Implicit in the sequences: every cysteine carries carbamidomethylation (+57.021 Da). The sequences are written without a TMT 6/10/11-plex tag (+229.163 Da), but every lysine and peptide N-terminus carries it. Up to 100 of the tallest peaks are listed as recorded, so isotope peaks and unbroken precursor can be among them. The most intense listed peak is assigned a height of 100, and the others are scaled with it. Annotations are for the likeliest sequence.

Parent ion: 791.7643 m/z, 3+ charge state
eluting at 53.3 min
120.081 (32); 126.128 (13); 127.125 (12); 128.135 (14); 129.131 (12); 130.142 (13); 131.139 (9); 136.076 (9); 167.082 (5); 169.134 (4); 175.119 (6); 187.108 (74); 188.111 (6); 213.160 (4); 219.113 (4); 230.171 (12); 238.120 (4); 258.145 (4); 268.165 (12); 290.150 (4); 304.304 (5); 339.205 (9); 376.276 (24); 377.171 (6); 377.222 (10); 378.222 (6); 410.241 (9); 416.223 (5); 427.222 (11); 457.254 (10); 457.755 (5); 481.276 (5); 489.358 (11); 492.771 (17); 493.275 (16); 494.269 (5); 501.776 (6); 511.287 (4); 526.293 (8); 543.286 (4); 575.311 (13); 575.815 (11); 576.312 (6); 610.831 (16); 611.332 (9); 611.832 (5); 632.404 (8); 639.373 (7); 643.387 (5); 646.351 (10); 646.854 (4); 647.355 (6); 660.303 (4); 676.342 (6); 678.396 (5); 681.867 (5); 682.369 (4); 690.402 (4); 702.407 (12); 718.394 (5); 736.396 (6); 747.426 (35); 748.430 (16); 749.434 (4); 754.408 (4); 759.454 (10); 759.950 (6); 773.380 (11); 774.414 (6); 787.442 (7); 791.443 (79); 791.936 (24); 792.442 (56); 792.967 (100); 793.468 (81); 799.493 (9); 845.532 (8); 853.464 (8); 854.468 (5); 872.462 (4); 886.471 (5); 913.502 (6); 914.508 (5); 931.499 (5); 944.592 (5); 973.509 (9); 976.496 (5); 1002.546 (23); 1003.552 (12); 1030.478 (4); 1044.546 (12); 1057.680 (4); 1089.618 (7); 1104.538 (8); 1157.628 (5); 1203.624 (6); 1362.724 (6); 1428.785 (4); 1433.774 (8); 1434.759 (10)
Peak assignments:
y2 +PA	187.11
y3 +A	258.15
b4	632.40
b5 +D	747.43
b7 +PS	931.50
b8 +A	1002.55
b12	1362.72
b13 +A	1433.77
b7-18	913.50
int. APV	268.17
int. AFA	290.15
int. AAPV	339.21
int. PVAAA	410.24
int. PVAAAT	511.29
imm F	120.08
whole tag	230.17
reporter	126.13
reporter	127.13
reporter	128.14
reporter	129.13
reporter	130.14
reporter	131.14
y2 M+1	188.11
b5 M+1	748.43
b5 M+2	749.43
b7-18 M+1	914.51
b8 M+1	1003.55
Interpretation: AFLADPSAFAAAAPVAAATTAAPA
Confidence: very likely, 90%
Formula: C106[13C]4H170N25[15N]O32 | Share of listed intensity explained: 30% | Backbone bonds with an ion: 8 of 23 | Measured neutral mass: 2372.271 Da | Peptide ends: one end was not made by the enzyme

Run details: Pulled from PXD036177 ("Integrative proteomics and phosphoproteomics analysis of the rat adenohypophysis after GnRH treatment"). Sample source (organism): Rattus norvegicus. Sample conditions: material: adenohypophysis; multiplexed conditions: negative control and GnRH (gonadorelin) treated. The digest was prepared with trypsin. Spectra from Q Exactive HF, fragmentation method HCD.